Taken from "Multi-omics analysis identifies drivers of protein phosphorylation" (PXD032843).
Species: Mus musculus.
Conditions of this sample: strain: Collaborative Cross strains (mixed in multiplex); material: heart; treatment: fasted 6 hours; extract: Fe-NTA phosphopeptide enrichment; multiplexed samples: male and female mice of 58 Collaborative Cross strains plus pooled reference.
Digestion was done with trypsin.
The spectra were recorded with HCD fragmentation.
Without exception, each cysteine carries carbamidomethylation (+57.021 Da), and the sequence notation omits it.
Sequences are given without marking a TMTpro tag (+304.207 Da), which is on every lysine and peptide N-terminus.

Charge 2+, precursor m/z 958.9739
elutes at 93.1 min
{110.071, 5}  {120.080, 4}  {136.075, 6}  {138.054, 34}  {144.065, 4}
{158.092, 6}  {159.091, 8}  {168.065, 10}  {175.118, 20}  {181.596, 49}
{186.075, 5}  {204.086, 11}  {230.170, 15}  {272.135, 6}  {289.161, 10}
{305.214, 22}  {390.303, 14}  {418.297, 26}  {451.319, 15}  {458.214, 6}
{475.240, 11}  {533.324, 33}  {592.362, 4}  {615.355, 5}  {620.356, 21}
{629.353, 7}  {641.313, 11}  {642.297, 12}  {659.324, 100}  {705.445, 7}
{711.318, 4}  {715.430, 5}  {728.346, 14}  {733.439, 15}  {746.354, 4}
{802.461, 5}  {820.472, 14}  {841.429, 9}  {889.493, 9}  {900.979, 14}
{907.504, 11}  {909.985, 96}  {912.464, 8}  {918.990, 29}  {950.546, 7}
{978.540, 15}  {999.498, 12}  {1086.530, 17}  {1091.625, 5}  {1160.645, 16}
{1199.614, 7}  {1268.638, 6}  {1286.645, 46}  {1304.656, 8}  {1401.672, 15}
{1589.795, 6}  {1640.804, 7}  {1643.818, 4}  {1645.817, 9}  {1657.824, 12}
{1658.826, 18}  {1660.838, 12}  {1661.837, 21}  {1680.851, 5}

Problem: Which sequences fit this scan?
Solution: LDSLSSAIS(+79.97)PSWNR (secure, 99%)

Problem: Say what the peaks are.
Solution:
659.324 → y5
909.985 → parent-H3PO4^2
1286.645 → y12-H3PO4
533.324 → b2
418.297 → b1
305.214 → tag ion
620.356 → b3
175.118 → y1
1086.530 → y10-H3PO4
1160.645 → b9-H3PO4
1401.672 → y13-H3PO4
733.439 → b4
978.540 → b7
390.303 → a1
728.346 → y6-H3PO4
820.472 → b5
642.297 → y5-NH3
999.498 → y9-H3PO4
907.504 → b6
641.313 → y5-H2O
475.240 → y3
289.161 → y2
889.493 → b6-H2O
841.429 → y7-H3PO4
912.464 → y8-H3PO4
159.091 → W immonium
705.445 → a4
1199.614 → y11-H3PO4
950.546 → a7
272.135 → y2-NH3
158.092 → y1-NH3
458.214 → y3-NH3
715.430 → b4-H2O
1091.625 → b8
802.461 → b5-H2O
592.362 → a3

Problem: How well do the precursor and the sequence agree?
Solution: The m/z should be 958.9756 in theory, so the error is -1.7 ppm.